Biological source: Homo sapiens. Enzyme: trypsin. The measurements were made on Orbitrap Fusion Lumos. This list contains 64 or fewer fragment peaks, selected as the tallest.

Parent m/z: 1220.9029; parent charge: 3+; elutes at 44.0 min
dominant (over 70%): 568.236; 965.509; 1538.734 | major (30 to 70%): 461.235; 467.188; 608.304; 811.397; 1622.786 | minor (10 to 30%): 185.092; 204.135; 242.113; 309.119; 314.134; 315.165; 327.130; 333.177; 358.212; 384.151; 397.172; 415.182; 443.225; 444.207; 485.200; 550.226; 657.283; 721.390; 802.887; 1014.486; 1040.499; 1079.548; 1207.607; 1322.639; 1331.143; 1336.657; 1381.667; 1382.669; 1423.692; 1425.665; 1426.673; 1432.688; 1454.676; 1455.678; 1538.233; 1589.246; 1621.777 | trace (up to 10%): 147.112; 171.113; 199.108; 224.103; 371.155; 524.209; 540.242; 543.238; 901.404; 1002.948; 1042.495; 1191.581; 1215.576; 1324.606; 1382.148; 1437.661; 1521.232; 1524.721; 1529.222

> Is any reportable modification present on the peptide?
Yes, this peptide has cyclisation to pyroglutamate on the N-terminus.

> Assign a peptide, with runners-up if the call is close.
{"(pyro)-QSQGTTPDTTPARTPTEEGTPTSEQNPFLFQEGK": "confident"}

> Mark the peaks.
147.112 (y1), 204.135 (y2), 333.177 (y3), 461.235 (y4), 608.304 (y5), 721.390 (y6), 965.509 (y8), 1079.548 (y9), 1207.607 (y10), 1336.657 (y11), 1423.692 (y12), 1524.721 (y13), 1621.777 (y14), 811.397 (y14 2+), 1331.143 (y24 2+), 1381.667 (y25 2+), 1538.233 (y28 2+), 327.130 (b3), 384.151 (b4), 485.200 (b5), 1324.606 (b13), 1425.665 (b14), 315.165 (y3-H2O), 443.225 (y4-H2O), 444.207 (y4-NH3), 802.887 (y14-NH3 2+), 1322.639 (y24-NH3 2+), 1529.222 (y28-H2O 2+), 309.119 (b3-H2O), 467.188 (b5-H2O), 568.236 (b6-H2O), 171.113 (internal TP-CO), 199.108 (internal TP), 314.134 (internal TPD), 358.212 (internal PFL), 415.182 (internal TTPD), 543.238 (internal PTSEQ), 657.283 (internal PTSEQN), 1426.673 (b14 iso1), 1538.734 (y28 2+ iso1), 1622.786 (y14 iso1)

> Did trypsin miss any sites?
Cleavage was missed after R13, for a total of 1.

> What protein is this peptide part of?
Ankyrin-2 (ANK2, Q01484), residues 3074 to 3107.

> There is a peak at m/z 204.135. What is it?
m/z 204.135 corresponds to y2, i.e. the last 2 residues (GK), charge 1+.

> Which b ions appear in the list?
b3, b4, b5, b13 and b14.